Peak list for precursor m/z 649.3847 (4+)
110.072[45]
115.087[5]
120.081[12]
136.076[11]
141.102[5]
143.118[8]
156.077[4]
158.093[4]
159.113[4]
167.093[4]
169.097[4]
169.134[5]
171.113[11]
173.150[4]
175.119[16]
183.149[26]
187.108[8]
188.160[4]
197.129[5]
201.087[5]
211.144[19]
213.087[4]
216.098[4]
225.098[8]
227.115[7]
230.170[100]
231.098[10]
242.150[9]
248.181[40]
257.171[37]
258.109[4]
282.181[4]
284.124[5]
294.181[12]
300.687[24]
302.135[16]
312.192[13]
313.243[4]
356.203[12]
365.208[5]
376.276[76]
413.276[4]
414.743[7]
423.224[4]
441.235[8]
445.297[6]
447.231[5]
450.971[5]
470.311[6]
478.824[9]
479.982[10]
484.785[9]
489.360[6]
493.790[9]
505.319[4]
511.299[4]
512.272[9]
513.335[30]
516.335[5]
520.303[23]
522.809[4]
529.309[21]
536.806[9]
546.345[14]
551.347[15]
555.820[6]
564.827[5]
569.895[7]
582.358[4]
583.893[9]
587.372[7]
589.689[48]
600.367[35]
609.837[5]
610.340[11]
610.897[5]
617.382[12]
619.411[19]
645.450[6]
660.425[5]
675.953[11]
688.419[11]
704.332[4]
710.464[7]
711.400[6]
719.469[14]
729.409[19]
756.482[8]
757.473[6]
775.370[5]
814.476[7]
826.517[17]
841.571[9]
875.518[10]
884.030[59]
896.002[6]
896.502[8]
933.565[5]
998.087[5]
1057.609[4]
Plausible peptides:
1. [TMT6plex]-RNVK[TMT6plex]PIALSVDDVESHK[TMT6plex] (99%)
PTMs: a TMT 6/10/11-plex tag on the N-terminus, a TMT 6/10/11-plex tag on K4 and a TMT 6/10/11-plex tag on K17
Monoisotopic mass: 2593.5160 Da
Matched intensity: 62%
Neutral mass: 2593.510 Da
Order taken from the database: R1-K4, P5-I6, V10-D11
Ions assigned:
H immonium 110.072
int. SV-CO 159.113
int. SV-H2O 169.097
int. PI-CO 183.149
int. SV 187.108
int. PI 211.144
int. SH 225.098
intact tag 230.170
b2-NH3++ 242.150
y2++ 257.171
int. PIA 282.181
int. SVD-H2O 284.124
y3++ 300.687
int. SVD 302.135
y4-H2O++ 356.203
y4++ 365.208
y1 376.276
b7+++ 413.276
y5++ 414.743
b8+++ 450.971
b4-NH3++ 470.311
b4++ 478.824
b9+++ 479.982
y2 513.335
b11+++ 551.347
b3-NH3 582.358
b6++ 583.893
b12+++ 589.689
y3 600.367
b7-NH3++ 610.897
b7++ 619.411
b8++ 675.953
b9-H2O++ 710.464
y4-H2O 711.400
b9++ 719.469
y4 729.409
b11++ 826.517
b12-NH3++ 875.518
b12++ 884.030
b13++ 933.565
b14++ 998.087

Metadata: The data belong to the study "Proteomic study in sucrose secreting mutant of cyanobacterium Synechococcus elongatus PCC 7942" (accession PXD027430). Biological source: Synechococcus elongatus PCC 7942 = FACHB-805. Proteolytic enzyme: trypsin. Spectrometer: Q Exactive HF.